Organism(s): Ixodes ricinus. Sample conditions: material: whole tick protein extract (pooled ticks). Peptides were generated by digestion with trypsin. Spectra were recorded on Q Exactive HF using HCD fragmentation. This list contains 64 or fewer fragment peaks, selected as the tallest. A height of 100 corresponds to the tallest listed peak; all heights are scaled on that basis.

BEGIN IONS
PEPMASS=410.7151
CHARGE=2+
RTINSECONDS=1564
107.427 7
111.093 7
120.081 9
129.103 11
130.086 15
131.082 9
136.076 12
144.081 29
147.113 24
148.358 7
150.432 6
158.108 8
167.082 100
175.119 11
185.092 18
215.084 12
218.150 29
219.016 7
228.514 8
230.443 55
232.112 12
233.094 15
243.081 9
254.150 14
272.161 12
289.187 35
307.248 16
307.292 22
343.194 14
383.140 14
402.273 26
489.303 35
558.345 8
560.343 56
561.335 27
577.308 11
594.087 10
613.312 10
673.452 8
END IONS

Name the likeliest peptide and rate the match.
EMASLAAK
Reliability: confident

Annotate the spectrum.
mz,ion
560.343,y(6)+
489.303,y(5)+
289.187,y(3)+
218.150,y(2)+
402.273,y(4)+
147.113,y(1)+
130.086,y(1)-NH3+
233.094,a(2)+
272.161,y(3)-NH3+
129.103,y(1)-H2O+
243.081,b(2)-H2O+

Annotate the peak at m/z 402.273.
The peak at m/z 402.273 is the ion y(4)+, which here means the last 4 residues (LAAK), charge 1+.

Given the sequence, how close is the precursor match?
The calculated m/z is 410.7153, so the error is -0.5 ppm.

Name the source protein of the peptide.
RING-type E3 ubiquitin transferase (V5I001), residues 1081 to 1088 (not unique: other genes encoding it, 3).